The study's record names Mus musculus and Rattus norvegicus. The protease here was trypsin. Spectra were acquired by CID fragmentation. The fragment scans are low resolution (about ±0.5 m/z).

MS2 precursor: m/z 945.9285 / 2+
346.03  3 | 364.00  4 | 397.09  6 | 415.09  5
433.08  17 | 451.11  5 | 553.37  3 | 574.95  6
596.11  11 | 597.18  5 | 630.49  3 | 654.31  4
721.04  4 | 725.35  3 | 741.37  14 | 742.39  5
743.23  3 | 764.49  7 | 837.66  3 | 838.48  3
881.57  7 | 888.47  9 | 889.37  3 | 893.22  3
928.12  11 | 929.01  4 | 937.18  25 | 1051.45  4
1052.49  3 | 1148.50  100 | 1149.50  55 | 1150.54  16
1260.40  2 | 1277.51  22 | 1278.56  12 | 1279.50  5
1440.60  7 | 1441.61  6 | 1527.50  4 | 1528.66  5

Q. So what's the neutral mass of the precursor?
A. 1889.842 Da, i.e. (m/z − 1.00728) × 2.

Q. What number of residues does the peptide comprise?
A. The peptide has 15 residues.

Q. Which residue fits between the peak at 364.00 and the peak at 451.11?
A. Measured gap 87.11 versus residue mass 87.03: a match to serine (S).

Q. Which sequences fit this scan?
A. {"(ac)-SSFSYEPYFSTSYKR": 0.99}

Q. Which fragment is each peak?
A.
553.37 y4
654.31 y5
741.37 y6
888.47 y7
1051.45 y8
1148.50 y9
574.95 y9²⁺
1277.51 y10
1440.60 y11
1527.50 y12
764.49 y12²⁺
881.57 y14²⁺
364.00 b3
451.11 b4
743.23 b6
346.03 b3-H2O
433.08 b4-H2O
596.11 b5-H2O
725.35 b6-H2O
937.18 p-H2O²⁺
742.39 y6+i
889.37 y7+i
1149.50 y9+i
1278.56 y10+i
1441.61 y11+i
1528.66 y12+i

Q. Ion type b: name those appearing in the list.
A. b3, b4 and b6.

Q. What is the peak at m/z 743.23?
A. The ion at m/z 743.23 is b6, corresponding to the first 6 residues (SSFSYE), charge 1+.

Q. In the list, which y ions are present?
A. y4, y5, y6, y7, y8, y9, y10, y11, y12 and y14.